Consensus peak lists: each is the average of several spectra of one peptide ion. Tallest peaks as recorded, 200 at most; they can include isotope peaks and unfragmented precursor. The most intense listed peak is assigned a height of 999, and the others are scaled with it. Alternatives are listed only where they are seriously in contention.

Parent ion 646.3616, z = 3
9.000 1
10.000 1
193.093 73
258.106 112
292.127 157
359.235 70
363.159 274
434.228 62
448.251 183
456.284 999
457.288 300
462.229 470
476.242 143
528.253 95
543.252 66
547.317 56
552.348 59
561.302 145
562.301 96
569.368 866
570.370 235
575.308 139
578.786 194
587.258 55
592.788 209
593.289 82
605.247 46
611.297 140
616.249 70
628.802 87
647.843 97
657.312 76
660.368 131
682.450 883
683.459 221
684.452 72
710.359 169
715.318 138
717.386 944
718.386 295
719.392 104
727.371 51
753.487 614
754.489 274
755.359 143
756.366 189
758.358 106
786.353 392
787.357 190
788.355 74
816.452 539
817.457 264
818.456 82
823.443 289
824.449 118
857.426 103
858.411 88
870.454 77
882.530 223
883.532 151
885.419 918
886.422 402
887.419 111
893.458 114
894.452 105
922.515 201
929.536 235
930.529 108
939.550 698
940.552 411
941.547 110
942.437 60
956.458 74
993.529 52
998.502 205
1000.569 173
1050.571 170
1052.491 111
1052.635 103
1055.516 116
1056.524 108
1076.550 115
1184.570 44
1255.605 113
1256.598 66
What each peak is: 359.235 [y3] | 456.284 [y4] | 569.368 [y5] | 682.450 [y6] | 753.487 [y7] | 882.530 [y8] | 939.550 [y9] | 1052.635 [y10] | 657.312 [b6] | 786.353 [b7] | 885.419 [b8] | 998.502 [b9] | 1055.516 [b10] | 1184.570 [b11] | 592.788 [b11^2] | 1255.605 [b12] | 552.348 [y5-NH3] | 922.515 [y9-NH3] | 758.358 [a7] | 857.426 [a8] | 258.106 [internal-GEA] | 457.288 [y4+i] | 570.370 [y5+i] | 593.289 [b11^2+i] | 683.459 [y6+i] | 684.452 [y6+2i] | 754.489 [y7+i] | 787.357 [b7+i] | 788.355 [b7+2i] | 883.532 [y8+i] | 886.422 [b8+i] | 887.419 [b8+2i] | 940.552 [y9+i] | 941.547 [y9+2i] | 1056.524 [b10+i] | 1256.598 [b12+i]
Top candidate: VAQDKDEVIGEAIIPLAR, near certain
Modifications: none | Molecular formula: C85H145N23O28 | Calculated monoisotopic mass: 1936.0629 Da | Order taken from the database: V1-D6, L16-R18

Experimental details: Origin (species): Zea mays. Fragmentation used: CID.